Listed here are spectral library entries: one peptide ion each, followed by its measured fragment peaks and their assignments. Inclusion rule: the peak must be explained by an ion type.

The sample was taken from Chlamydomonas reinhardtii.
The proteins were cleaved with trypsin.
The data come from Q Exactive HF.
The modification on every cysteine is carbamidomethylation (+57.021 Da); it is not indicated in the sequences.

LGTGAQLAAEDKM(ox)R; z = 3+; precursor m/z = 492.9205
772.3949 (100.0) (y7-CH4SO)
836.3979 (89.9) (y7)
701.3587 (74.9) (y6-CH4SO)
765.3611 (71.8) (y6)
885.4810 (71.7) (y8-CH4SO)
949.4720 (55.8) (y8)
510.2670 (19.9) (b6-H2O)
694.3201 (17.8) (y5)
565.2769 (16.3) (y4)
1013.5335 (14.9) (y9-CH4SO)
1059.5176 (13.9) (y9-H2O)
501.2767 (11.3) (y4-CH4SO)
682.3394 (7.2) (y13++)
175.1190 (7.1) (y1)
386.2520 (7.1) (y3-CH4SO)
257.1248 (6.4) (internal GAQ)
539.2725 (6.1) (y9++)
450.2473 (5.8) (y3)
418.7000 (5.1) (y7++)
171.1129 (3.8) (b2)
200.1036 (3.3) (internal AQ)
329.1823 (2.3) (b4)
129.0661 (2.2) (internal GA)
101.0712 (2.1) (Q immonium)
Confidence: secure

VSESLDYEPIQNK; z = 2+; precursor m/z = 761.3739
599.3511 (100.0) (y5)
1006.4836 (95.0) (y8)
1206.5992 (91.3) (y10)
891.4722 (53.0) (y7)
728.3813 (31.3) (y6)
710.3914 (19.6) (y6-H2O)
582.3252 (11.9) (y5-NH3)
389.2153 (10.2) (y3)
502.2965 (9.1) (y4)
385.1713 (7.0) (b4-H2O)
339.2043 (5.6) (internal PIQ)
261.1558 (3.9) (y2)
169.0973 (2.6) (b2-H2O)
159.1124 (2.5) (a2)
147.1133 (2.4) (y1)
Confidence: secure